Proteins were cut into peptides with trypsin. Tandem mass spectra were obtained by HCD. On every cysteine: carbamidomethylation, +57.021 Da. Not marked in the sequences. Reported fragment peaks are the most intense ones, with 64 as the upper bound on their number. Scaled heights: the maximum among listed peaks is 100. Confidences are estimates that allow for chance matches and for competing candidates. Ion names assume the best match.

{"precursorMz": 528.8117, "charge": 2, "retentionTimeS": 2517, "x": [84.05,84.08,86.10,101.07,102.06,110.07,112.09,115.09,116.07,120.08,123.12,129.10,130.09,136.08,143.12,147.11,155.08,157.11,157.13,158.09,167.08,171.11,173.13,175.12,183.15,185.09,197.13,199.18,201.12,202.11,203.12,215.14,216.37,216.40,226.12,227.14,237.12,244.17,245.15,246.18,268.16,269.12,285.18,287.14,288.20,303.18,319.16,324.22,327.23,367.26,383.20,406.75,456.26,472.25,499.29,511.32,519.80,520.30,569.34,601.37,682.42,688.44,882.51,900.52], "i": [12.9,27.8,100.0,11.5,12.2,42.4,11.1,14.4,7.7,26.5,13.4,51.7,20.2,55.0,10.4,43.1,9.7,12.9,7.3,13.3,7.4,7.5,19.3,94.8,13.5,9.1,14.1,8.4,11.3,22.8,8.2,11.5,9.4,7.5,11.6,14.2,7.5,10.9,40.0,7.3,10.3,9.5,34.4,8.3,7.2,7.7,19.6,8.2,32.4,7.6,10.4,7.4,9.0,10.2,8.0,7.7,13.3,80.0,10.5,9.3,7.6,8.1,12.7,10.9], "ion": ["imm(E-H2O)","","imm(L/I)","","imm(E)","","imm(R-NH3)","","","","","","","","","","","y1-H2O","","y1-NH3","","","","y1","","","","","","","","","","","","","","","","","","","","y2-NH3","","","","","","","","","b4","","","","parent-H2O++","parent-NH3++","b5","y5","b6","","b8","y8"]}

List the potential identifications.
{"RGLEILAER": "99%"}